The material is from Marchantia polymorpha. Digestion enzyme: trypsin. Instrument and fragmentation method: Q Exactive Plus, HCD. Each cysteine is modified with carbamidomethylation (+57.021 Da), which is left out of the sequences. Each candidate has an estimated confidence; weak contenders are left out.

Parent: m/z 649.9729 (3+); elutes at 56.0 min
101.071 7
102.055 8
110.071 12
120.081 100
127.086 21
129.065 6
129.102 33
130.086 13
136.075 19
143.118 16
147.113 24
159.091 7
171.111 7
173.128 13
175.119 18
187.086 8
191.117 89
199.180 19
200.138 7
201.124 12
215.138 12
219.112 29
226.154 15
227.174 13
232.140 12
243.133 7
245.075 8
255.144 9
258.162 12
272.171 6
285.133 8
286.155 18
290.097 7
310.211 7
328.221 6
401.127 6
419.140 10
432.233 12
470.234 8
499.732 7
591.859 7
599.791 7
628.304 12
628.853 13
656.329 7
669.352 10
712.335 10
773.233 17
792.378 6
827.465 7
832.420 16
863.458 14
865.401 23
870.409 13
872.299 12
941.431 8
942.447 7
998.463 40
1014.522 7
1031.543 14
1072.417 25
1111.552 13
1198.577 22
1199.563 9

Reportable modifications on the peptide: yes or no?
No, nothing to report.

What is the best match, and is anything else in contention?
AFSSDELSLGANQGTHADK
Confidence: 99%

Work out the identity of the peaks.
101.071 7 imm. Q
102.055 8 imm. E
110.071 12 imm. H
120.081 100 imm. F
127.086 21 n/a
129.065 6 internal GA
129.102 33 y1-H2O+
130.086 13 y1-NH3+
136.075 19 n/a
143.118 16 internal LG-CO
147.113 24 y1+
159.091 7 n/a
171.111 7 internal LG
173.128 13 internal LS-CO
175.119 18 n/a
187.086 8 n/a
191.117 89 a2+
199.180 19 n/a
200.138 7 n/a
201.124 12 internal LS
215.138 12 internal EL-CO
219.112 29 b2+
226.154 15 n/a
227.174 13 n/a
232.140 12 n/a
243.133 7 internal EL
245.075 8 internal DE
255.144 9 n/a
258.162 12 n/a
272.171 6 n/a
285.133 8 n/a
286.155 18 n/a
290.097 7 internal SSD
310.211 7 n/a
328.221 6 n/a
401.127 6 n/a
419.140 10 internal SSDE
432.233 12 n/a
470.234 8 y4+
499.732 7 y10++
591.859 7 n/a
599.791 7 y12++
628.304 12 y6+
628.853 13 n/a
656.329 7 y13++
669.352 10 n/a
712.335 10 y14-NH3++
773.233 17 n/a
792.378 6 n/a
827.465 7 n/a
832.420 16 n/a
863.458 14 n/a
865.401 23 y17++
870.409 13 y8+
872.299 12 n/a
941.431 8 y9+
942.447 7 n/a
998.463 40 y10+
1014.522 7 n/a
1031.543 14 n/a
1072.417 25 n/a
1111.552 13 y11+
1198.577 22 y12+
1199.563 9 n/a

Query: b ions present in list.
b2.

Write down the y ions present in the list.
y1, y4, y6, y8, y9, y10, y11, y12, y13 and y17.

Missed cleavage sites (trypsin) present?
None.

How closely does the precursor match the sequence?
The m/z calculates to 649.9729, so the error is -0.1 ppm.